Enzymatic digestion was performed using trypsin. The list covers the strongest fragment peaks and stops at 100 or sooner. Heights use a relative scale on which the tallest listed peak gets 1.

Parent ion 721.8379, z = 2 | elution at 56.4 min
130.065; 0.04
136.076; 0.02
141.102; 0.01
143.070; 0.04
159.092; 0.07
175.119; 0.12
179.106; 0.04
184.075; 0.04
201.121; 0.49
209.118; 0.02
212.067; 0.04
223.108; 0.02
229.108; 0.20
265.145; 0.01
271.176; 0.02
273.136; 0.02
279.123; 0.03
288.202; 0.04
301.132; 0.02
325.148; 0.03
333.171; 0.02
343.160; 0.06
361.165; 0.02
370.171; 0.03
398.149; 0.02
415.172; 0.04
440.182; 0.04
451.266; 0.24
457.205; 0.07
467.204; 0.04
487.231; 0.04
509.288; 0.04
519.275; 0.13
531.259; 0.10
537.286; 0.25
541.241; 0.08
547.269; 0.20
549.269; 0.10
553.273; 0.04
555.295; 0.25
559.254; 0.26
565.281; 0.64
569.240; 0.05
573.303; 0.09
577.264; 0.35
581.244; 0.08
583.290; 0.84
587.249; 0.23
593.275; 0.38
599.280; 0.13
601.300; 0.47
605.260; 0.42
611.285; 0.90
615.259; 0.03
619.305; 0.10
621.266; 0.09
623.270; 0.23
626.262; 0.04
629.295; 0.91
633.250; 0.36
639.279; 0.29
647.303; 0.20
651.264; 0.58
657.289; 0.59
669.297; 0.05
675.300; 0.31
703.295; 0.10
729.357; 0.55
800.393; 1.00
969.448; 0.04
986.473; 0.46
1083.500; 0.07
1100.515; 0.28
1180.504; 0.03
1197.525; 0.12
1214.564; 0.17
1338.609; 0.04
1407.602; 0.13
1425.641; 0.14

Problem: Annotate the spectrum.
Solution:
  175.119 y1
  288.202 y2
  451.266 y3
  729.357 y5
  800.393 y6
  986.473 y7
  1100.515 y8
  1214.564 y9
  343.160 b3
  457.205 b4
  271.176 y2-NH3
  549.269 y4-NH3
  969.448 y7-NH3
  1197.525 y9-NH3
  325.148 b3-H2O
  440.182 b4-NH3
  626.262 b5-NH3
  201.121 a2
  415.172 NNW internal
  136.076 Imm-Y
  159.092 Imm-W

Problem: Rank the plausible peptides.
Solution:
1) DLNNWAYDYLR, 0.99

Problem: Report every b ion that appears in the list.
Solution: b3 and b4.

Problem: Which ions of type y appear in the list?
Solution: y1, y2, y3, y5, y6, y7, y8 and y9.